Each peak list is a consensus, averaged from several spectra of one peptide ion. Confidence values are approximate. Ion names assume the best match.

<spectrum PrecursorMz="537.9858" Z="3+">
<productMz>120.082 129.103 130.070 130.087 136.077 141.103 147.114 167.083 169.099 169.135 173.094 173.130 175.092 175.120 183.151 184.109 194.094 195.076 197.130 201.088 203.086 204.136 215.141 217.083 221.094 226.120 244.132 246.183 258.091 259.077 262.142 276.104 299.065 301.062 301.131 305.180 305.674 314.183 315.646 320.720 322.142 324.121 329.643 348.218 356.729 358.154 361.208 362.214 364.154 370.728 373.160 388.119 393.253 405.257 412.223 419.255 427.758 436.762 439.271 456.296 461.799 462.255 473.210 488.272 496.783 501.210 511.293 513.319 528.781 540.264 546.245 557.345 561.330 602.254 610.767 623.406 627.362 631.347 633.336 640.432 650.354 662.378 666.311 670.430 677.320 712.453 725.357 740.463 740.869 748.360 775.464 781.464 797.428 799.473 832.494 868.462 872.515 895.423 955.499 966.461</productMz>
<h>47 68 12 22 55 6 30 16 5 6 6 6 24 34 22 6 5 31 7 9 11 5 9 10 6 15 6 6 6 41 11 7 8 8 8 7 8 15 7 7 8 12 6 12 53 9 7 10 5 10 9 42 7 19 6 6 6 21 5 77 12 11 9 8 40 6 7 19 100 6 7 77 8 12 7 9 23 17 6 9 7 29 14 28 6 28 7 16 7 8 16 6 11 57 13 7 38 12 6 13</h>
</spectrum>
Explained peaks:
147.11 → y1
262.14 → y2
361.21 → y3
462.26 → y4
561.33 → y5
662.38 → y6
775.46 → y7
872.52 → y8
436.76 → y8++
513.32 → b4
627.36 → b5
314.18 → b5++
370.73 → b6++
419.26 → b7++
129.10 → y1-H2O
130.09 → y1-NH3
244.13 → y2-H2O
427.76 → y8-H2O++
184.11 → b3-H2O++
305.18 → b5-H2O++
305.67 → b5-NH3++
362.21 → b6-NH3++
Proposed peptide: LRDKNIPLTVTVDK
ID confidence: very high
Modified residues: none | Theoretical neutral mass: 1610.9356 Da | Protein: Probable protease SohB (sohB, P0AG14) | Location: 161-174 | Residues the ladder does not order: L1-K4

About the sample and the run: Organism: Escherichia coli. The fragments were produced by HCD.